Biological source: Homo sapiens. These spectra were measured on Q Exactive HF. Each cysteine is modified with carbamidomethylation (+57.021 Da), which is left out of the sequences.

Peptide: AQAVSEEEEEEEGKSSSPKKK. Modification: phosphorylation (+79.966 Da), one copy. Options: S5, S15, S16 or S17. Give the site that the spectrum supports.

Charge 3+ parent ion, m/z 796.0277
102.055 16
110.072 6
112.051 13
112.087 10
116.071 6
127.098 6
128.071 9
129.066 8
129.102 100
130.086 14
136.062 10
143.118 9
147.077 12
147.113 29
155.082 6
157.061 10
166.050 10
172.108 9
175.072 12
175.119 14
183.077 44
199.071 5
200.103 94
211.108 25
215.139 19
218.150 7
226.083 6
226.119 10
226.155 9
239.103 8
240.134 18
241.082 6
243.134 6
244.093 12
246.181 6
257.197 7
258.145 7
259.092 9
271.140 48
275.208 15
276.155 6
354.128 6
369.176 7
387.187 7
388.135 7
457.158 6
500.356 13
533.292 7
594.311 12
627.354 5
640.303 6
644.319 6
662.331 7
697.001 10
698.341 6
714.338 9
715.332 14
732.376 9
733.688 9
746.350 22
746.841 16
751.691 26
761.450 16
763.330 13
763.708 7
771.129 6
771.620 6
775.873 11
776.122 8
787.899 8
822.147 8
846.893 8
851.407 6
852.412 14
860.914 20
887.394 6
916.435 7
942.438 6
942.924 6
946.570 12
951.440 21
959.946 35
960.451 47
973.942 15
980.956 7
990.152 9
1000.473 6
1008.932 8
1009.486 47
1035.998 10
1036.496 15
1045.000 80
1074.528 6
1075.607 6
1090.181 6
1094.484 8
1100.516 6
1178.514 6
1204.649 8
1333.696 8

The modification is on S5: AQAVS[Phospho]EEEEEEEGKSSSPKKK. Fits S5, not S15: y7 at 761.450, y15 2+ at 860.914 and y9 at 946.570. Checked against y7 at 761.450, y15 2+ at 860.914 and y9 at 946.570: S5 fits, no fit for S16. The ion evidence from y7 at 761.450, y15 2+ at 860.914 and y9 at 946.570 matches a modified S5 and not a modification on S17.

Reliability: almost certain
Matched peaks:
129.10 → y1-H2O
200.10 → b2
1045.00 → y19-H3PO4 2+
271.14 → b3
1009.49 → y18-H3PO4 2+
960.45 → y17-H3PO4 2+ 13C
183.08 → b2-NH3
959.95 → y17-H3PO4 2+
147.11 → y1
860.91 → y15 2+
761.45 → y7
102.06 → E immonium
275.21 → y2
130.09 → y1-NH3
500.36 → y4
594.31 → y11-NH3 2+
946.57 → y9
172.11 → a2
1008.93 → y17 2+
1333.70 → y12
1204.65 → y11
257.20 → y2-H2O
388.14 → internal-EEE
916.44 → y16-H2O 2+
1075.61 → y10